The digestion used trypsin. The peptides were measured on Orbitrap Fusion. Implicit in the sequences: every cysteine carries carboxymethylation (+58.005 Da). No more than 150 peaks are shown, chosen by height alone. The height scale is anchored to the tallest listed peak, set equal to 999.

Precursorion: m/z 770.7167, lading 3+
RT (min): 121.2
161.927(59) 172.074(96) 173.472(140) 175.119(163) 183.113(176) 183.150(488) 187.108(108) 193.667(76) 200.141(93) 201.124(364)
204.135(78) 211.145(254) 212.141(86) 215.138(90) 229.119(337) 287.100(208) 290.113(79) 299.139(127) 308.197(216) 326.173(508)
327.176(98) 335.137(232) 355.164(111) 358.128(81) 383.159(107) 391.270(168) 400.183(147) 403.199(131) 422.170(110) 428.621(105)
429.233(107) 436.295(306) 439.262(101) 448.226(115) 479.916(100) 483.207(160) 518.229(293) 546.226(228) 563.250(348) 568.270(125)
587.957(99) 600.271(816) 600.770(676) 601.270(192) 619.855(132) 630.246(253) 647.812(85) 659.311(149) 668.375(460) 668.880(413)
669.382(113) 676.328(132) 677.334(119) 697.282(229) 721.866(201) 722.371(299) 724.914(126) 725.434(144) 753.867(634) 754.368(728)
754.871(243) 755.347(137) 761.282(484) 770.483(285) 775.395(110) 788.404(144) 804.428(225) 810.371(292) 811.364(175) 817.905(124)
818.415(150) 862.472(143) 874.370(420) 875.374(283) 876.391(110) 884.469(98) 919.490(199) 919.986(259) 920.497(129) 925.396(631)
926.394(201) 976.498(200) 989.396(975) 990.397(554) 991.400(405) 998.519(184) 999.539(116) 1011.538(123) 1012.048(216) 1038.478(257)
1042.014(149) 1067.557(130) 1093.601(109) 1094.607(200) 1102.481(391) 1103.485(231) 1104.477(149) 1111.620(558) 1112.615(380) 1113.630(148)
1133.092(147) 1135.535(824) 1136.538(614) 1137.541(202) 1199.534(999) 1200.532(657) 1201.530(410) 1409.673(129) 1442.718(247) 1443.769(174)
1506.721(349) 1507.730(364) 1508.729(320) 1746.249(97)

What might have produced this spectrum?
LDGNYLKPPIPLDLMM(ox)CFR
Chance of being right: 95%

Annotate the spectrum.
y1	175.119
y3	483.207
y4	630.246
y5	761.282
y6	874.370
y7	989.396
y8	1102.481
y9	1199.534
y9++	600.271
y11	1409.673
y12	1506.721
y12++	753.867
y13++	817.905
b2	229.119
b4	400.183
b5	563.250
b6	676.328
b7	804.428
b10	1111.620
y5-CH4SO	697.282
y6-CH4SO	810.371
y7-CH4SO	925.396
y8-CH4SO	1038.478
y9-CH4SO	1135.535
y9-CH4SO++	568.270
y10-H2O++	647.812
y12-CH4SO	1442.718
y12-CH4SO++	721.866
b4-NH3	383.159
b5-NH3	546.226
b6-NH3	659.311
b10-H2O	1093.601
b10-NH3	1094.607
a2	201.124
internal GN	172.074
internal PI-CO	183.150
internal PI	211.145
internal DGN	287.100
internal PPI	308.197
internal PLD	326.173
internal GNY	335.137
internal LKPP	436.295
internal PLD isotope	327.176
y9++ isotope	600.770
y9++ 2nd isotope	601.270
b6 isotope	677.334
y12-CH4SO++ isotope	722.371
y12++ isotope	754.368
y12++ 2nd isotope	754.871
y6 isotope	875.374
y7-CH4SO isotope	926.394
y7 isotope	990.397
y7 2nd isotope	991.400
y8 isotope	1103.485
b10 isotope	1112.615
y9-CH4SO isotope	1136.538
y9-CH4SO 2nd isotope	1137.541
y9 isotope	1200.532
y9 2nd isotope	1201.530
y12 isotope	1507.730
y12 2nd isotope	1508.729

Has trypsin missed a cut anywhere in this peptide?
None.

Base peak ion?
What appears at m/z 1199.534 is y9, namely the last 9 residues (PLDLMMCFR), charge 1+.